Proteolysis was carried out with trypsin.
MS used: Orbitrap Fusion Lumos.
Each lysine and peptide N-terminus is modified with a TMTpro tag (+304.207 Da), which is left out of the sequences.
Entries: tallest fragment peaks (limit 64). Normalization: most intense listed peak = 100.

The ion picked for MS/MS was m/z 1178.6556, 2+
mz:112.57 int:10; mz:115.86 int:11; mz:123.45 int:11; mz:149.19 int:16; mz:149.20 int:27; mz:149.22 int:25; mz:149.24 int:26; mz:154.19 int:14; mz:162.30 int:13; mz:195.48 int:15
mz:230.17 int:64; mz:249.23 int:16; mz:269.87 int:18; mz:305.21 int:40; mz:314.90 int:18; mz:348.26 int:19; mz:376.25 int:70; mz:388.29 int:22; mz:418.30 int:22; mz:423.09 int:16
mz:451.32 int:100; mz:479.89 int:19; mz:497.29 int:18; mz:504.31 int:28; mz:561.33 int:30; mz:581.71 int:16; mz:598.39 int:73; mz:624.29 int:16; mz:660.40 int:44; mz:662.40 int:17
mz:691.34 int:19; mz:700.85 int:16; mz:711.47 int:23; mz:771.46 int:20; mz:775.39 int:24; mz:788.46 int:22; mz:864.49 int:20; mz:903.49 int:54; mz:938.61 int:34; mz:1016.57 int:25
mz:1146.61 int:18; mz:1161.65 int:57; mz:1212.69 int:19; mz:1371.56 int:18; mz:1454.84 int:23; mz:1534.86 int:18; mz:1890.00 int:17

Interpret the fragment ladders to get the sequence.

The precursor at m/z 1178.6556 with charge 2+ has a neutral mass of 2355.297 Da.

Reading from the C-terminal end, the y series starts at water plus a proton (19.018):
y1 451.32: +432.30 = K(+304.21)
y2 598.39: +147.07 = F
y3 711.47: +113.08 = L/I
y5 938.61: +227.14 = maybe A + R, or L/I + N, or Q + V; order not shown
Between the last y ion and the whole peptide (MH+): 1417.69 = a stretch of undetermined residues

b series, reading in from the N-terminus, initial value a proton (1.007):
b1 376.25: +375.24 = A with the terminal +304.21
b2 504.31: +128.06 = Q
b3 561.33: +57.02 = G
b4 660.40: +99.07 = V
b5 788.46: +128.06 = Q
b6 903.49: +115.03 = D
b7 1016.57: +113.08 = L/I

Given the precursor mass, the b ion at 1016.57 and the y ion at 938.61 break bonds that are 402.13 apart: a stretch of undetermined residues

Sequence with mass gaps: AQGVQDL[gap 402.13][gap 227.14]LFK. I and L are not distinguished.

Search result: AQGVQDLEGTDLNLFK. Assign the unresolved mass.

Gap 402.13 -> EGTD (402.139)
Gap 227.14 -> LN (227.127)
Calculated mass 2355.293 Da; observed 2355.297 Da.

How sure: 99%
Peak assignments: 451.32 y1; 598.39 y2; 711.47 y3; 938.61 y5; 376.25 b1; 504.31 b2; 561.33 b3; 660.40 b4; 788.46 b5; 903.49 b6; 1016.57 b7; 348.26 a1; 305.21 cleaved tag